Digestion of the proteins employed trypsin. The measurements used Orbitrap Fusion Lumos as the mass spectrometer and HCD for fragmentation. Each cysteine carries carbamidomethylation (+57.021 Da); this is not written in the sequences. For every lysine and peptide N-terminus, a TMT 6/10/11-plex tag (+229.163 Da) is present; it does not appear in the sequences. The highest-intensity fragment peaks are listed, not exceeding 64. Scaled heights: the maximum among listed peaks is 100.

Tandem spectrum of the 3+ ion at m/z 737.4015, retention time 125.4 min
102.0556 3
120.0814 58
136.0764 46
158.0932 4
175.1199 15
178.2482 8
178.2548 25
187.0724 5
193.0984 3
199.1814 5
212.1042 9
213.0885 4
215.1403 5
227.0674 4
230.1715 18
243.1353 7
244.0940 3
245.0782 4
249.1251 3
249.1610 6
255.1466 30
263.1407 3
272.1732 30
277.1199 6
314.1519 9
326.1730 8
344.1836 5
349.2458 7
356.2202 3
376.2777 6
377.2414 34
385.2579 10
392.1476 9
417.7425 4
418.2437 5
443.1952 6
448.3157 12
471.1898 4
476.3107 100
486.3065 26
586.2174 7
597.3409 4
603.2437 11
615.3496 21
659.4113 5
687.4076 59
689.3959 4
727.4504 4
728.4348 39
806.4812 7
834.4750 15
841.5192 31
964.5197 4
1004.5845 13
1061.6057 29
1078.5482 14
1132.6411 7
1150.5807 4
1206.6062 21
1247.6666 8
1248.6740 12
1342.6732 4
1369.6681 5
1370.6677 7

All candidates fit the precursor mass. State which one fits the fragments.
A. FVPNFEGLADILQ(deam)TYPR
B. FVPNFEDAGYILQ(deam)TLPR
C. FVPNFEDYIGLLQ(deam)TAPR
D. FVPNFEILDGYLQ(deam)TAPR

Candidate B: FVPNFEDAGYILQ(deam)TLPR. Looking at matched b and y ions, we get 7 for A, 18 for B, 9 for C and 7 for D.

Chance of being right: 0.99
Interpreted peaks: 175.12 is y1; 272.17 is y2; 385.26 is y3; 486.31 is y4; 615.35 is y5; 728.43 is y6; 841.52 is y7; 1004.58 is y8; 1061.61 is y9; 1132.64 is y10; 1247.67 is y11; 377.24 is b1; 476.31 is b2; 687.41 is b4; 834.48 is b5; 1078.55 is b7; 1206.61 is b9; 1369.67 is b10; 158.09 is y1-NH3; 255.15 is y2-NH3; 597.34 is y5-H2O; 349.25 is a1; 448.32 is a2; 659.41 is a4; 806.48 is a5; 187.07 is DA internal; 212.10 is PN internal; 215.14 is TL internal; 227.07 is ED-H2O internal; 243.14 is LQ(deam) internal; 244.09 is DAG internal; 245.08 is ED internal; 249.13 is FE-CO internal; 277.12 is FE internal; 326.17 is LQ(deam)T-H2O internal; 344.18 is LQ(deam)T internal; 356.22 is ILQ(deam) internal; 392.15 is FED internal; 603.24 is PNFED internal; 102.06 is imm. E; 120.08 is imm. F; 136.08 is imm. Y; 230.17 is intact tag; 1370.67 is b10 isotope